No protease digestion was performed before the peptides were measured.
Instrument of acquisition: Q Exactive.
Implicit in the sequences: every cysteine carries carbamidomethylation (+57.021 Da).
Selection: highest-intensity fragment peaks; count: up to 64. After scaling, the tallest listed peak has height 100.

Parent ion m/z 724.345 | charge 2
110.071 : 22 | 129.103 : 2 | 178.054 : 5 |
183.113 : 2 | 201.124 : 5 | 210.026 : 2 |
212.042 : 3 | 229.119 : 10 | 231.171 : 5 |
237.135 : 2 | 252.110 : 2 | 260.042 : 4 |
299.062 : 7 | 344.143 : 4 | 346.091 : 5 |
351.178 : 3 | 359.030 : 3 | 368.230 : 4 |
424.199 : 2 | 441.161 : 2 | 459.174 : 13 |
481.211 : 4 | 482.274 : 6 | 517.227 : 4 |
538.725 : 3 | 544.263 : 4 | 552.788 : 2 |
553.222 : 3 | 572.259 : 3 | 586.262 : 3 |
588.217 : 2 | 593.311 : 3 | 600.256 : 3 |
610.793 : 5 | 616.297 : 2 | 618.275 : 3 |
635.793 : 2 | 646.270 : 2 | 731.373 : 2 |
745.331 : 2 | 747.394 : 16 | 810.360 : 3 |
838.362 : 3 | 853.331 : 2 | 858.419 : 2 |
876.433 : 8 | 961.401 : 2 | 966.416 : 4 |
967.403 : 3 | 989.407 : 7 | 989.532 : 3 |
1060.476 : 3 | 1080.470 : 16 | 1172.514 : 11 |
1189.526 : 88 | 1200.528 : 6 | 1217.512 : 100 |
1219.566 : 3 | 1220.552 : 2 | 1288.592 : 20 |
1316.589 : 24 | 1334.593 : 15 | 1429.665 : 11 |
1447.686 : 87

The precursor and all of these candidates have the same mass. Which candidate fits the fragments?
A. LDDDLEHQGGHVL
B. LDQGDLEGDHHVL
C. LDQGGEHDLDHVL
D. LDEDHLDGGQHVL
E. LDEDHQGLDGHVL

Answer: A
Matched b and y ions by option: 17 for A, 8 for B, 9 for C, 9 for D and 8 for E.

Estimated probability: 0.99
Explained peaks:
immonium H 110.071
a2 201.124
b2 229.119
y2 231.171
int HV 237.135
int GGH 252.110
b3 344.143
int DDD 346.091
int GGHV 351.178
y3 368.230
b4-H2O 441.161
b4 459.174
y5 482.274
y10-NH3^2 544.263
b5 572.259
y6-NH3 593.311
b11-H2O^2 600.256
y7 747.394
a7 810.360
b7 838.362
y8-H2O 858.419
y8 876.433
b8 966.416
y9 989.532
b10 1080.470
a11 1189.526
b11 1217.512
y11 1219.566
a12 1288.592
b12 1316.589
y12 1334.593
precursor 1447.686